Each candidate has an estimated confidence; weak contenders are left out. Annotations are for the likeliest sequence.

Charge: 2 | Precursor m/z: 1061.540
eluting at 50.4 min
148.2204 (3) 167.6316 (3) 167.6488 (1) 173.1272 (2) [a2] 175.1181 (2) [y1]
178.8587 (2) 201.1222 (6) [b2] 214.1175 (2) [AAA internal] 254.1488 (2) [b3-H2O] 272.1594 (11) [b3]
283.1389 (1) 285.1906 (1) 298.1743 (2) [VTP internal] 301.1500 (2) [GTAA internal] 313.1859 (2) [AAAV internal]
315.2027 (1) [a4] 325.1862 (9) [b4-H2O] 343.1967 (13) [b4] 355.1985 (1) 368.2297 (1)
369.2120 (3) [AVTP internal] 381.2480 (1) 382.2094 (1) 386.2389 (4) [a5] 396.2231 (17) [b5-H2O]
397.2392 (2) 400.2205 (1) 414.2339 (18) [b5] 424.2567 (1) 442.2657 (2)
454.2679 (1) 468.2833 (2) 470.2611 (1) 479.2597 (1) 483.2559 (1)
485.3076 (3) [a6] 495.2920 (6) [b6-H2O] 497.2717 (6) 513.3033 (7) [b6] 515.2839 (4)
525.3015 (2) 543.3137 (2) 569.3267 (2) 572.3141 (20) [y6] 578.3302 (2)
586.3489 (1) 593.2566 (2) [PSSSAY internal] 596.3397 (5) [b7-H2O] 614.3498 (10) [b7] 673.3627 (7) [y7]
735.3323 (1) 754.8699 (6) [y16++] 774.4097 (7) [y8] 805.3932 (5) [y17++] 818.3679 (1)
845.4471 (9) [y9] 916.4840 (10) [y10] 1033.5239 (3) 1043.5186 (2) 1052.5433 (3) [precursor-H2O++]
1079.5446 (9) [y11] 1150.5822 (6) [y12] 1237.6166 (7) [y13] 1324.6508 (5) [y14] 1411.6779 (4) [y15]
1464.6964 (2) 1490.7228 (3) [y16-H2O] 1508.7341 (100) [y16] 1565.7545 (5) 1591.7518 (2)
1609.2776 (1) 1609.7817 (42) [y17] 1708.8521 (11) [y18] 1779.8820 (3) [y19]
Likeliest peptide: SLAAAVTPSSSAYAATTPGTAAR
Confidence: 99%
Lower-ranked matches: none in contention
Calculated mass: 2121.0702 Da
Explained intensity: 85%
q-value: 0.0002
Neutral mass: 2121.065 Da
Residues whose order the peaks leave open: S1-L2, P18-A22

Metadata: The study covers Yarrowia lipolytica and Rhodotorula toruloides. Experimental condition: strain: IFO0880; material: cells; method: label-free data-dependent acquisition, Orbitrap Fusion Lumos. Enzymatic digestion was performed using trypsin. Method used for fragmentation: HCD.